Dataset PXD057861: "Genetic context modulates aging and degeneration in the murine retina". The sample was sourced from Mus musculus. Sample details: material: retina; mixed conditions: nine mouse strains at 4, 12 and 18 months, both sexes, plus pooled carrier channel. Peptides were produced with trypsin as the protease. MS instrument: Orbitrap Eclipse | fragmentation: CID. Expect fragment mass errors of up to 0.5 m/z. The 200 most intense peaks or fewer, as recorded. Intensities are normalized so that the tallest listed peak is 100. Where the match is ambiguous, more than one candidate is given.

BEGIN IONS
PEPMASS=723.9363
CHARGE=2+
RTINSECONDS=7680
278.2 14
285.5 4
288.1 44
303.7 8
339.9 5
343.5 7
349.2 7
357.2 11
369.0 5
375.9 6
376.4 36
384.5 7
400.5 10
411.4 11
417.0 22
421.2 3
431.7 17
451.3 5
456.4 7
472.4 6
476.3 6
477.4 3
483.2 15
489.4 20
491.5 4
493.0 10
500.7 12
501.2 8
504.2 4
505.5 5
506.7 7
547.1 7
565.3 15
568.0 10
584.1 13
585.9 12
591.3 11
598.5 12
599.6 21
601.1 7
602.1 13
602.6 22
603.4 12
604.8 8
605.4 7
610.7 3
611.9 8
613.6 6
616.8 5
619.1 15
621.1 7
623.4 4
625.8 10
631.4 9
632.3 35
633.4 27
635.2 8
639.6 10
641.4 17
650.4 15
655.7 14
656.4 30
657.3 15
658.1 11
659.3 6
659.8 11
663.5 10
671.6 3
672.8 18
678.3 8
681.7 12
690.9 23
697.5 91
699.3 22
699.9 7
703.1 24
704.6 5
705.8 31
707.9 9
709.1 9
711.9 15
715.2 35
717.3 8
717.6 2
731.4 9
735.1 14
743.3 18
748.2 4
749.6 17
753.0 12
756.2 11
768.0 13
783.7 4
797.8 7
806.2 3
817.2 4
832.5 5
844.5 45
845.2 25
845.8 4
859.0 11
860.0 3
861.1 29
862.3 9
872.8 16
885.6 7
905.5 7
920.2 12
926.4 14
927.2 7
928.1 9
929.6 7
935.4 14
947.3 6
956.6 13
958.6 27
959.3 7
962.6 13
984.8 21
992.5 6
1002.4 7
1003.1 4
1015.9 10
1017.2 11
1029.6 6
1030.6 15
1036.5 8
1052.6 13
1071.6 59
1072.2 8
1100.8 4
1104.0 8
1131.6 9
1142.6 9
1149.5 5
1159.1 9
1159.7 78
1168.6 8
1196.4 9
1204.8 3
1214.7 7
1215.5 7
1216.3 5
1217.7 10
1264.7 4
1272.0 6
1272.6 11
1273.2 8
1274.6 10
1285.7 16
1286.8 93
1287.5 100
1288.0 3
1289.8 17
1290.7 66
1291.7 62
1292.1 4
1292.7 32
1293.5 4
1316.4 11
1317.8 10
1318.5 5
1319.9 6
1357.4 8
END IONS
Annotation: 288.1 y(2), 376.4 b(1), 417.0 y(3), 489.4 b(2), 715.2 parent-H2O++, 731.4 b(4), 844.5 b(5), 845.2 y(6), 958.6 y(7), 1030.6 b(6), 1071.6 y(8), 1159.7 b(7), 1272.6 b(8)
What it could be:
- [TMTpro]-ALLELWELR [high]
Modifications: a TMTpro tag on the N-terminus; Chemical formula: C62[13C]7H112N14[15N]2O17; Precursor error: +0.9 ppm; Intensity explained: 18%; Bond coverage: 8 of 8; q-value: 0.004; Precursor neutral mass: 1445.858 Da; Specificity: one end was not made by the enzyme